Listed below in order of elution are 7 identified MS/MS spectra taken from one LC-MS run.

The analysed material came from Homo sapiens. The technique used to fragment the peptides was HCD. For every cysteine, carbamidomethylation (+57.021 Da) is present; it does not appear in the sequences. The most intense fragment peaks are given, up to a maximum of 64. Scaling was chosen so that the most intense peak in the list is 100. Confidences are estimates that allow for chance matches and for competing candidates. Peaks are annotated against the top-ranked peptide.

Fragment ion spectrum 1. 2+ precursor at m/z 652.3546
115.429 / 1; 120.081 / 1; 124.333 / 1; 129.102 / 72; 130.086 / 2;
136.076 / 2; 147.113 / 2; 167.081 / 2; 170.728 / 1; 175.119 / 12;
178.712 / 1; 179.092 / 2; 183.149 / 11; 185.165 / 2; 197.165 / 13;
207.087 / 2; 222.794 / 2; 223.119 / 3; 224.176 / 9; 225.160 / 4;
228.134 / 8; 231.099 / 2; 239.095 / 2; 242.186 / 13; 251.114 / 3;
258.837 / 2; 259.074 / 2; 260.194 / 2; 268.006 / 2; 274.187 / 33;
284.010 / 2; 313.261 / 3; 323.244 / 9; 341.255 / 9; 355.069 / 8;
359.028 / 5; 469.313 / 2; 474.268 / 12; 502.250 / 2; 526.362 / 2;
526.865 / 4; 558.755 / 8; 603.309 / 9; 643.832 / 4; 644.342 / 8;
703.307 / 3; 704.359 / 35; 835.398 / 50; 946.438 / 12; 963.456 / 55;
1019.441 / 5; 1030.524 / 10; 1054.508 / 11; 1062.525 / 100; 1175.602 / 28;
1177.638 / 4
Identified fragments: 1062.525 is y9; 963.456 is y8; 835.398 is y7; 704.359 is y6; 274.187 is y2; 1175.602 is y10; 242.186 is b2; 474.268 is y4; 175.119 is y1; 946.438 is y8-NH3; 1030.524 is b9; 224.176 is b2-H2O; 603.309 is y5; 323.244 is b3-H2O; 341.255 is b3; 228.134 is int(VQ); 225.160 is b2-NH3; 313.261 is a3; 231.099 is int(TE); 469.313 is b4
Suggested sequence: KIVQMTEAEVR (99%)
Intensity explained: 67%

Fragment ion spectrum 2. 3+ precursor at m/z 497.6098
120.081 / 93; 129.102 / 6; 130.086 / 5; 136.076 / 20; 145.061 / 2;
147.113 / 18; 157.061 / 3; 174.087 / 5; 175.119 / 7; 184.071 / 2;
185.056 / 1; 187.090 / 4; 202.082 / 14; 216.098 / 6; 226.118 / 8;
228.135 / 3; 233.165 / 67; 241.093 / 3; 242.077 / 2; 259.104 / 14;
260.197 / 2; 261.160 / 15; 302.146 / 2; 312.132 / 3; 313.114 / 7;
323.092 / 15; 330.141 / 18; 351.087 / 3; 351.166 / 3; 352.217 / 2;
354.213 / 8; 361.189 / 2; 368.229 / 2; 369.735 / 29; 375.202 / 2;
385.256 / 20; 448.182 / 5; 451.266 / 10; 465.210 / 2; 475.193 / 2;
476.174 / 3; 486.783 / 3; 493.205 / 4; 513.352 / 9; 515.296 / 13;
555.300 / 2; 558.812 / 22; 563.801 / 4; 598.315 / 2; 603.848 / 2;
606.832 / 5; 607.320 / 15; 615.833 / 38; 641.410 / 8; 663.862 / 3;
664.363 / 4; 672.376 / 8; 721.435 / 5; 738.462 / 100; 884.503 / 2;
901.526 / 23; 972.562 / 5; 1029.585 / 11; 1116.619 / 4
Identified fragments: 738.462 is y6; 120.081 is immonium F; 233.165 is a2; 615.833 is y11++; 369.735 is y6++; 901.526 is y7; 558.812 is y10++; 136.076 is immonium Y; 385.256 is y3; 330.141 is int(NSGA); 261.160 is b2; 607.320 is y11-NH3++; 259.104 is int(NSG); 202.082 is int(NS); 515.296 is y9++; 1029.585 is y9; 451.266 is y7++; 513.352 is y4; 672.376 is y12++; 354.213 is int(PQK); 641.410 is y5; 226.118 is int(PQ); 175.119 is y1; 216.098 is int(SGA); 174.087 is int(NS-CO); 721.435 is y6-NH3; 972.562 is y8; 606.832 is y11-H2O++; 664.363 is y12-NH3++ 13C; 1116.619 is y10; 663.862 is y12-NH3++; 228.135 is int(LN); 241.093 is int(NSG-H2O); 486.783 is y8++; 375.202 is b3; 145.061 is int(SG); 184.071 is int(NS-H2O); 368.229 is y3-NH3; 884.503 is y7-NH3
Suggested sequence: FLNSGAYPQKPLR (99%)
Intensity explained: 86%

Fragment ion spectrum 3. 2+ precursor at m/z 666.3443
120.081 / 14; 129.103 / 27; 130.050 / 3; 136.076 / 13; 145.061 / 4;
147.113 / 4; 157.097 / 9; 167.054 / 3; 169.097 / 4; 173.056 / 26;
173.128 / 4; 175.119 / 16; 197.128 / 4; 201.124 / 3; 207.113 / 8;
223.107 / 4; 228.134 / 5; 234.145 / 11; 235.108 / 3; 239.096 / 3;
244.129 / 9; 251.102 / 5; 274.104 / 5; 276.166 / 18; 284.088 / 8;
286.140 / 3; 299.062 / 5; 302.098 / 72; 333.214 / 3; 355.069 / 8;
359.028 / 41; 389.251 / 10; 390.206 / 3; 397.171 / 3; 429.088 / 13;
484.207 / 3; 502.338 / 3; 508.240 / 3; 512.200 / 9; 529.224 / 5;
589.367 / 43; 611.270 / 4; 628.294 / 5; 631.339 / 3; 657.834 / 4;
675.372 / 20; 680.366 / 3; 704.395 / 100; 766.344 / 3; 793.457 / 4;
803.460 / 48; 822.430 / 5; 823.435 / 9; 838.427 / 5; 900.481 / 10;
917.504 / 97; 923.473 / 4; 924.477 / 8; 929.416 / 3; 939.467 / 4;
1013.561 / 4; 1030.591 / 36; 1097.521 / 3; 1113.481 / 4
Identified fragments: 704.395 is y6; 917.504 is y8; 302.098 is b3; 803.460 is y7; 589.367 is y5; 1030.591 is y9; 173.056 is b2; 276.166 is y2; 175.119 is y1; 389.251 is y3; 900.481 is y8-NH3; 512.200 is b5-NH3; 284.088 is b3-H2O; 228.134 is int(LN); 274.104 is a3; 529.224 is b5; 628.294 is b6; 145.061 is a2; 173.128 is int(SL-CO); 657.834 is prec-NH3++; 1013.561 is y9-NH3; 611.270 is b6-NH3; 201.124 is int(SL); 397.171 is b4-H2O; 502.338 is y4
Suggested sequence: DGELNVDSLITR (99%)
Intensity explained: 66%

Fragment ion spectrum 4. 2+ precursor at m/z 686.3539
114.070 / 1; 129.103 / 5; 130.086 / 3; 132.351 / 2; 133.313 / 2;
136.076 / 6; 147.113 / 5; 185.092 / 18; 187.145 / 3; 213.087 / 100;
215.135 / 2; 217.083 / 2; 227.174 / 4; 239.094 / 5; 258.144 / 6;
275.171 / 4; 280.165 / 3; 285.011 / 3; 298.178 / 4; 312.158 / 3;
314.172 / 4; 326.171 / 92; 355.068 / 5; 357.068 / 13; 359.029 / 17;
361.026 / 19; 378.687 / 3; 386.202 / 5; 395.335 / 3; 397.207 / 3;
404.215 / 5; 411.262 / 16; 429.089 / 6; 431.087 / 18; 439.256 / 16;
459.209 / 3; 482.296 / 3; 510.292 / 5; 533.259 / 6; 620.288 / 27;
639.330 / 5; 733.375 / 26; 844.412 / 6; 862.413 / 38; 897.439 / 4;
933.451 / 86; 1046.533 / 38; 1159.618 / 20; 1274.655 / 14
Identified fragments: 213.087 is b2; 326.171 is b3; 933.451 is y8; 1046.533 is y9; 862.413 is y7; 620.288 is y5; 733.375 is y6; 1159.618 is y10; 185.092 is a2; 411.262 is a4; 439.256 is b4; 1274.655 is y11; 533.259 is y4; 258.144 is y2-NH3; 844.412 is y7-H2O; 510.292 is b5; 129.103 is y1-H2O; 639.330 is b6; 147.113 is y1; 386.202 is y3-H2O; 404.215 is y3; 298.178 is a3; 275.171 is y2; 314.172 is int(LAE); 227.174 is int(LL); 459.209 is int(ELSE); 482.296 is a5; 130.086 is y1-NH3; 217.083 is int(SE)
Suggested sequence: PDLLAELSEEQK (99%)
Intensity explained: 83%

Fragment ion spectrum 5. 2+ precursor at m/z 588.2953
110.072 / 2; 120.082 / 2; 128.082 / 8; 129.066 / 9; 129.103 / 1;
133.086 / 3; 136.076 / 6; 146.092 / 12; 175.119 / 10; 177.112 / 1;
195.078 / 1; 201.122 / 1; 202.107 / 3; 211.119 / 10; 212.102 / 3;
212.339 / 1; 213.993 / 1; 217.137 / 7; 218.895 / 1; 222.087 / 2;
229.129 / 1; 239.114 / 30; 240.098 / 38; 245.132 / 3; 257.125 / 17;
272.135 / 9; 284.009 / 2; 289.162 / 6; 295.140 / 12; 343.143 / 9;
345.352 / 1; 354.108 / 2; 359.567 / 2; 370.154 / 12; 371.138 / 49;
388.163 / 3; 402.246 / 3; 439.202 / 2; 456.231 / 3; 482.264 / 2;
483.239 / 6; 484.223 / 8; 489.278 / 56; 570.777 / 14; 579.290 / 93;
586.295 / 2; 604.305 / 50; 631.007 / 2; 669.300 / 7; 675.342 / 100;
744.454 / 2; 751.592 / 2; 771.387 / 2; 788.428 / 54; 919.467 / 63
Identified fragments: 675.342 is y6; 579.290 is prec-H2O++; 919.467 is y8; 489.278 is y4; 788.428 is y7; 604.305 is y5; 371.138 is b3-NH3; 240.098 is b2-NH3; 239.114 is b2-H2O; 257.125 is b2; 370.154 is b3-H2O; 175.119 is y1; 272.135 is y2-NH3; 484.223 is b4-NH3; 217.137 is int(ML-CO); 669.300 is b6-H2O; 289.162 is y2; 483.239 is b4-H2O; 402.246 is y3; 245.132 is int(ML); 388.163 is b3; 586.295 is y5-H2O; 229.129 is a2; 201.122 is int(SI)
Suggested sequence: QQMLADSINR (99%)
Intensity explained: 84%

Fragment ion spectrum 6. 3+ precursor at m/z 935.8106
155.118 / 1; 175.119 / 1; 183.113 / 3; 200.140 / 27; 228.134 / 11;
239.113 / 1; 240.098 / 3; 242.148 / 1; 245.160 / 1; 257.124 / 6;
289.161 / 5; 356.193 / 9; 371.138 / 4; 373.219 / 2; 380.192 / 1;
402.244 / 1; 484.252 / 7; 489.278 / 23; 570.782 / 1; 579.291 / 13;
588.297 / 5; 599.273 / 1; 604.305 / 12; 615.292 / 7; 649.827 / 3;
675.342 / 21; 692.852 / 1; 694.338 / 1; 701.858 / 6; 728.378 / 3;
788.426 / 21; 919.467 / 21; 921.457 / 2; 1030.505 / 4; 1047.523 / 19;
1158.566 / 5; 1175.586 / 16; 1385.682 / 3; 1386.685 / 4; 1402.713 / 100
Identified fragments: 1402.713 is y12; 200.140 is int(NI-CO); 489.278 is y4; 675.342 is y6; 788.426 is y7; 919.467 is y8; 1047.523 is y9; 1175.586 is y10; 579.291 is y10-H2O++; 604.305 is y5; 228.134 is int(NI); 356.193 is int(NIQ); 484.252 is int(NIQQ); 701.858 is y12++; 257.124 is int(QQ); 1158.566 is y10-NH3; 289.161 is y2; 588.297 is y10++; 1386.685 is b12-NH3; 1030.505 is y9-NH3; 1385.682 is y12-NH3; 175.119 is y1; 402.244 is y3; 692.852 is y12-H2O++; 242.148 is int(IQ)
Suggested sequence: (carb)-EEKIRSLSSSSRNIQQMLADSINR (90%)
Intensity explained: 91%

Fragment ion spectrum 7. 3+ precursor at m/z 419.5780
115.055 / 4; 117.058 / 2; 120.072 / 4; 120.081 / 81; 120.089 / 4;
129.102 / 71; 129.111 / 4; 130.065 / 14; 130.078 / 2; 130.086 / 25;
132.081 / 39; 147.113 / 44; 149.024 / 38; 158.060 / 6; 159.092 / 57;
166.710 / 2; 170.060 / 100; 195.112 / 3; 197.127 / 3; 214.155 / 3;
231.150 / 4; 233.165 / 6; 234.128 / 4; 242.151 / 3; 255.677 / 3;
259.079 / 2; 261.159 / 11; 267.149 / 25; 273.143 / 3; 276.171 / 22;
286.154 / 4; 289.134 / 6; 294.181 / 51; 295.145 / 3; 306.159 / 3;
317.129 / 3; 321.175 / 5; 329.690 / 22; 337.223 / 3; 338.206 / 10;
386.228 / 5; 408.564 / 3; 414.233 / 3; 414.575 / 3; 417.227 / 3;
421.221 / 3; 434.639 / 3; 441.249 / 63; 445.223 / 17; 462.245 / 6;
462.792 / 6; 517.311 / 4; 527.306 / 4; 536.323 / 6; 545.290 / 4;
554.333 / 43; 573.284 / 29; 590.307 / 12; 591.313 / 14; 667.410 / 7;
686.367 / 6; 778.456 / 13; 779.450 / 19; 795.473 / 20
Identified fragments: 120.081 is immonium F; 129.102 is y1-H2O; 441.249 is y3; 294.181 is y2; 147.113 is y1; 554.333 is y4; 130.086 is y1-NH3; 276.171 is y2-H2O; 590.307 is b4; 686.367 is b5-NH3; 536.323 is y4-H2O
Suggested sequence: (carb)-N(deam)FRKLLFFK (95%)
Intensity explained: 43%